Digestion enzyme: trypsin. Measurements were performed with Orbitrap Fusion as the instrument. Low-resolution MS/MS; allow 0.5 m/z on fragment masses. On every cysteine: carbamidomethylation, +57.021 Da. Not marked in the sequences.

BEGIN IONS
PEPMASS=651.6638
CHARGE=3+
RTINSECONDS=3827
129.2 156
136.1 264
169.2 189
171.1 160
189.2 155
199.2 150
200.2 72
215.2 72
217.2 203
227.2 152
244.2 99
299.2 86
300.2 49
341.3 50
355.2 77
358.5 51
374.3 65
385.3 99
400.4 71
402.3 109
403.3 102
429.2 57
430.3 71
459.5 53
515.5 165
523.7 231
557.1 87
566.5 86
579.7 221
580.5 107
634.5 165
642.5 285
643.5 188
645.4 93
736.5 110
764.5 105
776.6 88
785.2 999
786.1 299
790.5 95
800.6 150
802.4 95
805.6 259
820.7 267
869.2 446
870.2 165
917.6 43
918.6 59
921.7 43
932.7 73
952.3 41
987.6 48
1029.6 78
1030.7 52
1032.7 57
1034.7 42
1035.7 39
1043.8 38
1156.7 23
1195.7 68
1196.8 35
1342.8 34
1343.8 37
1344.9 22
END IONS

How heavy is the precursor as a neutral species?
Taking the proton mass 1.00728 off the m/z and then multiplying by 3 gives 1951.970 Da.

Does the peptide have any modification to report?
No modification to report.

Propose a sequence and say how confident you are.
TDPAPEFYNIYLERPK
Match probability: 99%

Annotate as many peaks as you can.
y2 (244.2); y3 (400.4); y5 (642.5); y6 (805.6); y7 (918.6); y8 (1032.7); y9 (1195.7); y10 (1342.8); y11 2+ (736.5); y12 2+ (785.2); y12 3+ (523.7); y13 2+ (820.7); y14 2+ (869.2); b2 (217.2); b4 (385.3); b8 (921.7); y1-H2O (129.2); y2-NH3 (227.2); y15-H2O 2+ (917.6); b2-H2O (199.2); a2 (189.2); immonium Y (136.1); y9 isotope (1196.8)